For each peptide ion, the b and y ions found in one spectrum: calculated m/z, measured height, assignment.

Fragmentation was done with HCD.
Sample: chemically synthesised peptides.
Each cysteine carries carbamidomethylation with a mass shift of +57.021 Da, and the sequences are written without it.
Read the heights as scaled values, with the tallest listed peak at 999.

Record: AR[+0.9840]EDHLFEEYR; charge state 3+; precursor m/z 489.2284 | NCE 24
[175.119, 20] (y1);[229.130, 40] (b2);[305.633, 20] (b5 2+);[338.182, 80] (y2);[362.175, 20] (b6 2+);[372.172, 20] (y5 2+);[428.714, 20] (y6 2+);[467.225, 70] (y3);[497.243, 70] (y7 2+);[554.757, 120] (y8 2+)
[596.267, 140] (y4);[619.278, 999] (y9 2+);[697.820, 40] (y10 2+);[743.336, 160] (y5);[856.420, 40] (y6)

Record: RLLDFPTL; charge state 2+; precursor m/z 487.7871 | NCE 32
[132.102, 120] (y1);[233.150, 30] (y2);[270.192, 10] (b2);[330.202, 90] (y3);[383.277, 40] (b3);[422.240, 20] (b7 2+);[498.303, 969] (b4);[645.372, 999] (b5);[843.472, 100] (b7)

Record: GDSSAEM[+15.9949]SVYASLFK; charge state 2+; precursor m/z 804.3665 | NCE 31
[147.113, 210] (y1);[173.056, 150] (b2);[260.088, 130] (b3);[294.181, 460] (y2);[407.265, 170] (y3);[418.157, 80] (b5);[494.297, 440] (y4);[531.270, 20] (y9 2+);[547.199, 70] (b6);[565.334, 360] (y5)
[595.792, 20] (y10 2+);[694.235, 30] (b7);[728.398, 999] (y6);[781.267, 30] (b8);[827.466, 240] (y7);[880.335, 40] (b9);[914.498, 529] (y8);[1061.534, 290] (y9);[1190.576, 300] (y10);[1261.613, 170] (y11)
[1348.645, 40] (y12)

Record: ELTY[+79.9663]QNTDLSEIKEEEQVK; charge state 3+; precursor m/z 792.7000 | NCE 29
[147.113, 82] (y1);[243.134, 115] (b2);[246.181, 66] (y2);[609.814, 262] (y10 2+);[666.356, 426] (y11 2+);[723.870, 262] (y12 2+);[761.368, 229] (y6);[774.394, 442] (y13 2+);[831.415, 999] (y14 2+);[889.463, 98] (y7)
[895.444, 786] (y15 2+);[1002.547, 82] (y8);[1016.959, 786] (y16 2+);[1067.483, 688] (y17 2+);[1218.621, 82] (y10)

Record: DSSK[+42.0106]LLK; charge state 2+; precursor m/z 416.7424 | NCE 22
[147.113, 380] (y1);[203.066, 330] (b2);[260.197, 230] (y2);[315.713, 100] (y5 2+);[359.229, 180] (y6 2+);[373.281, 140] (y3);[460.204, 50] (b4);[543.386, 220] (y4);[573.288, 100] (b5);[630.419, 999] (y5)
[686.372, 60] (b6);[717.451, 70] (y6)

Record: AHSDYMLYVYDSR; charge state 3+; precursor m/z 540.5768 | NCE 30
[175.119, 50] (y1);[209.103, 60] (b2);[262.151, 729] (y2);[270.624, 30] (y4 2+);[320.158, 30] (y5 2+);[377.178, 140] (y3);[411.162, 40] (b4);[540.241, 999] (y4);[574.226, 260] (b5);[639.310, 490] (y5)
[705.266, 519] (b6);[802.373, 500] (y6);[818.350, 500] (b7);[915.457, 100] (y7);[981.413, 180] (b8)

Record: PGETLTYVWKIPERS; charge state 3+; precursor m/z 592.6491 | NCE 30
[106.050, 139] (y1);[155.081, 222] (b2);[244.627, 28] (y4 2+);[262.151, 42] (y2);[284.124, 361] (b3);[365.216, 69] (y6 2+);[385.172, 83] (b4);[458.256, 139] (y7 2+);[488.246, 999] (y4);[498.256, 83] (b5)
[507.790, 69] (y8 2+);[589.322, 83] (y9 2+);[599.304, 97] (b6);[601.330, 583] (y5);[639.846, 139] (y10 2+);[644.850, 69] (b11 2+);[696.388, 125] (y11 2+);[729.425, 402] (y6);[746.912, 250] (y12 2+);[762.367, 125] (b7)
[811.433, 194] (y13 2+);[839.944, 624] (y14 2+);[861.435, 291] (b8);[915.505, 333] (y7);[1014.573, 97] (y8);[1047.515, 42] (b9);[1177.636, 42] (y9);[1278.684, 42] (y10)